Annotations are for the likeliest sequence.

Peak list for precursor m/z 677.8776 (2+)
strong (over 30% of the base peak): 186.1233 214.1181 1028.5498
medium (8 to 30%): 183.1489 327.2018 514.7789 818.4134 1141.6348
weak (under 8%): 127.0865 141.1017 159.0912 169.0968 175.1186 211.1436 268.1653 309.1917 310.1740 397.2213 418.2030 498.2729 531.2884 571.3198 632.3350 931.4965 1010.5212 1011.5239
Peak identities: 175.12: y1 +R, 418.20: y3 +NE, 531.29: y4 +L, 632.34: y5 +T, 818.41: y6 +W, 931.50: y7 +I, 1028.55: y8 +P, 514.78: y8 2+, 1141.63: y9 +I, 571.32: y9 2+, 214.12: b2 +NV, 327.20: b3 +I, 1011.52: y8-NH3, 309.19: b3-H2O, 310.17: b3-NH3, 186.12: a2, 183.15: internal IP-CO, 211.14: internal IP, 397.22: internal PIW, 498.27: internal PIWT, 159.09: imm. W
Peptide matches:
* NVIPIWTLNER | firm
Modifications: none; Calculated monoisotopic mass: 1353.7405 Da; Precursor error: +0.1 ppm; Explained intensity: 97%; Cleavages seen: 8 of 10; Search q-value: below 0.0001

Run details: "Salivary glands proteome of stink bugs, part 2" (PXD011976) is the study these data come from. The sample was obtained from Nezara viridula. Sample details: material: salivary glands; sex and stage: mature female; extract: soluble protein extract, trypsin digest. Protease for the digest: trypsin. Measurements were performed with Q Exactive Plus as the instrument.